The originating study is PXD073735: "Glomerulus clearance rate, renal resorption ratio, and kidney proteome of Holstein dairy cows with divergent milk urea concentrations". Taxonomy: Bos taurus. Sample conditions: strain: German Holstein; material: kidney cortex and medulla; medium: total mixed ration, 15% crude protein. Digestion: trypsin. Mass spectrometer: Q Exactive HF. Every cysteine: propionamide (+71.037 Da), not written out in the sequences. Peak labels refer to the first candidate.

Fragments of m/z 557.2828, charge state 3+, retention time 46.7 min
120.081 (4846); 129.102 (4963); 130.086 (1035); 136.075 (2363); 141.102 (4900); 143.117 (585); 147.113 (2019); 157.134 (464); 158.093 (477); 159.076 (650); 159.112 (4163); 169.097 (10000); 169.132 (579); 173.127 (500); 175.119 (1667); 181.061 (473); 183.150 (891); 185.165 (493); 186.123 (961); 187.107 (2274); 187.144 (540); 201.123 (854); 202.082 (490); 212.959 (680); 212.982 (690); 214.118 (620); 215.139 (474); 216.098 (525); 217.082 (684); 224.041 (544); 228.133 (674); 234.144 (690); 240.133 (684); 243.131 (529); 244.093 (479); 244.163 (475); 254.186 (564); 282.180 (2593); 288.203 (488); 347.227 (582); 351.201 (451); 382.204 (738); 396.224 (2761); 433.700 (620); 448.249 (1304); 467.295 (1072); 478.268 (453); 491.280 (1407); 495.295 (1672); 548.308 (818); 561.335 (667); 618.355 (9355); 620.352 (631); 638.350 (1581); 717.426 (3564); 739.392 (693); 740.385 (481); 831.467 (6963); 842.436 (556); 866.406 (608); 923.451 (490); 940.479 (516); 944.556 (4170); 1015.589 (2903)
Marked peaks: 147.113 y1+ +K, 234.144 y2+ +S, 347.227 y3+ +L, 491.280 y5+ +GS, 638.350 y6+ +F, 739.392 y7+ +T, 940.479 y9+ +SN, 187.107 b2+ +SV, 129.102 y1-H2O+, 130.086 y1-NH3+, 923.451 y9-NH3+, 169.097 b2-H2O+, 282.180 b3-H2O+, 159.112 a2+, 120.081 F immonium
Matches: {"SVLSNASASNTFGSLSK": "high"}
Monoisotopic mass: 1668.8319 Da; Explained intensity: 37%; Bonds covered: 8 of 16; Measured neutral mass: 1668.827 Da; Stretches of unproven order: S1-V2, L3-A8, S9-N10, G13-S14